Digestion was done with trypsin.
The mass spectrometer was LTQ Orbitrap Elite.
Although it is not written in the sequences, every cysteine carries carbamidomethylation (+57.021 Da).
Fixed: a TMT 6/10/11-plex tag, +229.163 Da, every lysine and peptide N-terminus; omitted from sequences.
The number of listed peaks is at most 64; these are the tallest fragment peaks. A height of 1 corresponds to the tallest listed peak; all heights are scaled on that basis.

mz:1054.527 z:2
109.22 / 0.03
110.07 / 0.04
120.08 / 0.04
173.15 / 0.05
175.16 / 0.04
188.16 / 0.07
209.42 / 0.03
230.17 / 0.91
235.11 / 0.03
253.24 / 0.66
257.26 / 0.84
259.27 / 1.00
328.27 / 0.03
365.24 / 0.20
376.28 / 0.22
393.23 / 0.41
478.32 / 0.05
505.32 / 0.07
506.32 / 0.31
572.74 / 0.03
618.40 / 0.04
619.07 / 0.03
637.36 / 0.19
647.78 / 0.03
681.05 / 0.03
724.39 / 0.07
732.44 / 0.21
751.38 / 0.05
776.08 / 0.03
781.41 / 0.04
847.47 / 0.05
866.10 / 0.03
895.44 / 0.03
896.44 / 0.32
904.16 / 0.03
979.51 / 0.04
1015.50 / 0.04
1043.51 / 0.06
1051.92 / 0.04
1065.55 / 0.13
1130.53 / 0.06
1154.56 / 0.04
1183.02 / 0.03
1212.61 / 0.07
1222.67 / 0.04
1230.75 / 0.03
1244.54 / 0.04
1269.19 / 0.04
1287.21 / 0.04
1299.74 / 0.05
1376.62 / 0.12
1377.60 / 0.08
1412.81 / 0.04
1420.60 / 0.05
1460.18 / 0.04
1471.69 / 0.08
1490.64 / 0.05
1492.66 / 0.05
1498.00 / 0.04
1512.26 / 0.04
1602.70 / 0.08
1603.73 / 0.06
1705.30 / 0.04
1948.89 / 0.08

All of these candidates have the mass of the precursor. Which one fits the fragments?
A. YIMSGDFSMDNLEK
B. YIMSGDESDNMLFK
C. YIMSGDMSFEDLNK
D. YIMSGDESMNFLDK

Option A. Looking at matched b and y ions, we get 19 for A, 9 for B, 10 for C and 9 for D.

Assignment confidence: high, 99%
Explained peaks: 120.08 immonium F | 230.17 intact tag | 365.24 a1 | 376.28 y1 | 393.23 b1 | 478.32 a2 | 505.32 y2 | 506.32 b2 | 618.40 y3 | 637.36 b3 | 724.39 b4 | 732.44 y4 | 781.41 b5 | 847.47 y5 | 896.44 b6 | 1043.51 b7 | 1065.55 y7 | 1130.53 b8 | 1212.61 y8 | 1376.62 b10 | 1471.69 y11 | 1490.64 b11 | 1603.73 b12